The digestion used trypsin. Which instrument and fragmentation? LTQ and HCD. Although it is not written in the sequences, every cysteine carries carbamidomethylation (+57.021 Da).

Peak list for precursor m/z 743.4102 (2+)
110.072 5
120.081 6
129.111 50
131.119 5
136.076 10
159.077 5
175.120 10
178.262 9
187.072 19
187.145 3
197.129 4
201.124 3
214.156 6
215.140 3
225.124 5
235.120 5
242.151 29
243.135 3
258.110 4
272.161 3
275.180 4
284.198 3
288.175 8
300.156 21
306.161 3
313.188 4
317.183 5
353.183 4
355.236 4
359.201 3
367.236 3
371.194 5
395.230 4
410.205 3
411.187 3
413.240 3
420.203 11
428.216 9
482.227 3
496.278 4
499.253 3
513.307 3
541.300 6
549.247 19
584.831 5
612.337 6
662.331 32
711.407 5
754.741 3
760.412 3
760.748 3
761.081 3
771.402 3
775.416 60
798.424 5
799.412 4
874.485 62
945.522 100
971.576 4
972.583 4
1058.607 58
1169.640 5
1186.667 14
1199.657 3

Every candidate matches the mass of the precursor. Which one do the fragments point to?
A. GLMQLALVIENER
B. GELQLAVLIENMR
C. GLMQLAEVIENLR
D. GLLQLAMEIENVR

B
Matched b and y ions per candidate: 1 for A, 16 for B, 1 for C and 2 for D.

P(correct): 0.99
Ions assigned:
* 159.08 = a2
* 175.12 = y1
* 187.07 = b2
* 214.16 = int LQ-CO
* 215.14 = int EL-CO
* 225.12 = int EL-H2O
* 242.15 = int LQ
* 243.14 = int EL
* 272.16 = a3
* 284.20 = int LAV
* 300.16 = b3
* 306.16 = y2
* 313.19 = int QLA
* 353.18 = int ELQ-H2O
* 355.24 = int LQL
* 371.19 = int ELQ
* 410.21 = b4-H2O
* 411.19 = b4-NH3
* 420.20 = y3
* 428.22 = b4
* 513.31 = a5
* 541.30 = b5
* 549.25 = y4
* 584.83 = y10-H2O^2+
* 612.34 = b6
* 662.33 = y5
* 711.41 = b7
* 775.42 = y6
* 874.49 = y7
* 945.52 = y8
* 1058.61 = y9
* 1169.64 = y10-NH3
* 1186.67 = y10